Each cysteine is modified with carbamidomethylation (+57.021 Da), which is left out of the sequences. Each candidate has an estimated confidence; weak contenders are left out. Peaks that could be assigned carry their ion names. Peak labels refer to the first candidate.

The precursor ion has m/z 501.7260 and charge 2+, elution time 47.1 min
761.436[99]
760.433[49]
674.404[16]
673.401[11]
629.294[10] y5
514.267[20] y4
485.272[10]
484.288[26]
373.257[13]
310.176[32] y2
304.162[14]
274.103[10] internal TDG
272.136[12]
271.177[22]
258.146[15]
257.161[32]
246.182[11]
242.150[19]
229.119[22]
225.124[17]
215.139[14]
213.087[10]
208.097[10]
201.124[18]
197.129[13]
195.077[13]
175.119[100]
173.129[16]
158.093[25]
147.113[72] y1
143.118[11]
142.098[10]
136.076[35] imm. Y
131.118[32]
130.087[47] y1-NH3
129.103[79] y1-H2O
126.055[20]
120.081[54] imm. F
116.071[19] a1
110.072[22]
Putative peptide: (ac)-TETDGFYK (0.99)
Modifications: acetylation on the N-terminus | Theoretical neutral mass: 1001.4342 Da | Precursor error: +3.2 ppm | Matched intensity: 35% | Bonds covered: 4 of 7 | Protein match: Caspase-6 (Casp6, O08738) | Position in protein: 2-9 | Organism: Mus musculus | Neutral mass: 1001.437 Da | Residues the ladder does not order: T1-T3, G5-F6

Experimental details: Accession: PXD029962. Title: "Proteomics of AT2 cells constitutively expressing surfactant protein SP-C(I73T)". The specimen is from Mus musculus. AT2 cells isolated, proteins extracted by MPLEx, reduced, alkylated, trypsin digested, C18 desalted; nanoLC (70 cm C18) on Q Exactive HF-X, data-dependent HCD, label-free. The sample: strain: C57BL/6J; material: isolated lung alveolar type 2 cells; genotype: Sftpc I73T knock-in with Emc3 deletion in AT2 cells (I73T/CreERT;Emc3 flox/flox). The peptides result from digestion with trypsin. Fragmented using HCD.